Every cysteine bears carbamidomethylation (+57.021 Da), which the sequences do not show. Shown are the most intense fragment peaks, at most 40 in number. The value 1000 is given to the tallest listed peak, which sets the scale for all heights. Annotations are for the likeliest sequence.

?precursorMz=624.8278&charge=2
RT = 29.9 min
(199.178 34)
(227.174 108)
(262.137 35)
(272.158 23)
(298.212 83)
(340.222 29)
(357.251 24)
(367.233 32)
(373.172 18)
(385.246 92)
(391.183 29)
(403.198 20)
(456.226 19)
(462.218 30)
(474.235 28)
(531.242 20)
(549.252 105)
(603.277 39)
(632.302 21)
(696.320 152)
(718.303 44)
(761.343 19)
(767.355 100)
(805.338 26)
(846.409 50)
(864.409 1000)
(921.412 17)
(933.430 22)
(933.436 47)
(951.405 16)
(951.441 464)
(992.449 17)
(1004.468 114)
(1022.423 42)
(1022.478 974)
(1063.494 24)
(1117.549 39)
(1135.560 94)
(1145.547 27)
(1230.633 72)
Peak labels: 262.137 y2 | 391.183 y3 | 462.218 y4 | 549.252 y5 | 696.320 y6 | 767.355 y7 | 864.409 y8 | 951.441 y9 | 1022.478 y10 | 1135.560 y11 | 227.174 b2 | 298.212 b3 | 385.246 b4 | 373.172 y3-H2O | 531.242 y5-H2O | 933.430 y9-H2O | 1004.468 y10-H2O | 1117.549 y11-H2O | 367.233 b4-H2O | 199.178 a2 | 357.251 a4 | 272.158 IAS internal | 403.198 SPAF internal | 474.235 PAFSA internal | 603.277 PAFSAE internal
Candidate peptides:
- LIASPAFSAEDK (very strong, 99%)
Elemental formula: C56H89N13O19
Mass error: +1.0 ppm
Bond coverage: 10 of 11
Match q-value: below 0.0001
Protein match: ATP synthase subunit delta (atpH, B8H5I3)
Protein positions: 51-62
Protein's organism: Caulobacter vibrioides
Order not fixed by the main ion series: D11-K12

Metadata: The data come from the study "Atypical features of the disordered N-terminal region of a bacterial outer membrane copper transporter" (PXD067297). Origin (species): Caulobacter vibrioides NA1000. Sample conditions: strain: NA1000; medium: PYE. Enzyme used for proteolysis: trypsin. Instrument: timsTOF Pro.